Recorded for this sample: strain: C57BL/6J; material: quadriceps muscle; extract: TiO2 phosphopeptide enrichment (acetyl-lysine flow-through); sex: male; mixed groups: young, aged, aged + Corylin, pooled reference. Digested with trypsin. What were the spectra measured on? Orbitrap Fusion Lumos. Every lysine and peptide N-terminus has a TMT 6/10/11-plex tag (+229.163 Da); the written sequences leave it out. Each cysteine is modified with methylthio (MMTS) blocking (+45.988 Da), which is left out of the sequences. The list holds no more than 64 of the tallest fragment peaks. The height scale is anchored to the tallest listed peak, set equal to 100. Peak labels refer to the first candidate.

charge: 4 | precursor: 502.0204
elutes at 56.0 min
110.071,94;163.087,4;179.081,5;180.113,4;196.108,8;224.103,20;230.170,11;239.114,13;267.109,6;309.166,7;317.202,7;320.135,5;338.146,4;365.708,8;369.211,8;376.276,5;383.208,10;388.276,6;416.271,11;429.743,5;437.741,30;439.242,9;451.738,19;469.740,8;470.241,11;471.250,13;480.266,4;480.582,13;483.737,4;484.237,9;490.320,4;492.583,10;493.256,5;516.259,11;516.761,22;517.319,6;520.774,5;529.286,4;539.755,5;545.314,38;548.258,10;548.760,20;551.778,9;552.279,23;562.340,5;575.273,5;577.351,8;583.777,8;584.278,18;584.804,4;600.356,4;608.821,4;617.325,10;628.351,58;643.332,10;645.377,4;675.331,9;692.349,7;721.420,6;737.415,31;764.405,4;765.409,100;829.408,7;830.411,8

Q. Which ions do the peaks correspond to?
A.
  376.276 y1
  490.320 y2
  577.351 y3
  317.202 b1
  480.266 b2
  617.325 b3
  309.166 b3^2+
  365.708 b4^2+
  439.242 b5^2+
  520.774 b6^2+
  584.804 b7^2+
  110.071 imm(H)
  230.170 tag ion

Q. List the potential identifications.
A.
  SYHIFYQIM[+15.9949]SNK, 99%

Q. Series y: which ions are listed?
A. y1, y2 and y3.

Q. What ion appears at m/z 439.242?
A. You are looking at b5^2+ at m/z 439.242, which corresponds to the first 5 residues (SYHIF), charge 2+.

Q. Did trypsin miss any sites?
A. Count: 0.